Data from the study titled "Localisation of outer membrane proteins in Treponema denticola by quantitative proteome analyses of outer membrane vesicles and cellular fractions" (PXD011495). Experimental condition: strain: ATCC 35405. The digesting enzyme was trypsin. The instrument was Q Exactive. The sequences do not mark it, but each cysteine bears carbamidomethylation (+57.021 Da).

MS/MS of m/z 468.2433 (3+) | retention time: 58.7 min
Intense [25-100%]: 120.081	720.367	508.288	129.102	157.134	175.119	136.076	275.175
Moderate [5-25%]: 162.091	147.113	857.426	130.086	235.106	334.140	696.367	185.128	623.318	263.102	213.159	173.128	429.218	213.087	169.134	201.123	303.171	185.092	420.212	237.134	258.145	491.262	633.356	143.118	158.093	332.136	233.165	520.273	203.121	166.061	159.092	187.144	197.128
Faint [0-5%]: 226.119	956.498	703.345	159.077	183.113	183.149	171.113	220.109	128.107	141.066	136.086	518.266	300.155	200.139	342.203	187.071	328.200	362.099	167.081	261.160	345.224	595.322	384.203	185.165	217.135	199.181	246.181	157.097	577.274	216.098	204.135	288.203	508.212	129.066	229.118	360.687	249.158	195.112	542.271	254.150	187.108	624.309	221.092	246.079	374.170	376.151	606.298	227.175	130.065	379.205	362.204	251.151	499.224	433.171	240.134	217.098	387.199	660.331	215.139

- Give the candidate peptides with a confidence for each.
  LADFVHPDYGIR (0.99)

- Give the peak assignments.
  175.119 is y1, 288.203 is y2, 345.224 is y3, 508.288 is y4, 623.318 is y5, 720.367 is y6, 360.687 is y6++, 857.426 is y7, 429.218 is y7++, 956.498 is y8, 185.128 is b2, 300.155 is b3, 158.093 is y1-NH3, 328.200 is y3-NH3, 491.262 is y4-NH3, 703.345 is y6-NH3, 420.212 is y7-H2O++, 157.134 is a2, 143.118 is GI-CO internal, 159.077 is AD-CO internal, 171.113 is GI internal, 185.092 is PD-CO internal, 187.071 is AD internal, 213.087 is PD internal, 221.092 is YG internal, 235.106 is DF-CO internal, 237.134 is VH internal, 263.102 is DF internal, 334.140 is ADF internal, 376.151 is PDY internal, 384.203 is FVH internal, 433.171 is PDYG internal, 120.081 is F immonium, 136.076 is Y immonium

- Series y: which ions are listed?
  y1, y2, y3, y4, y5, y6, y7 and y8.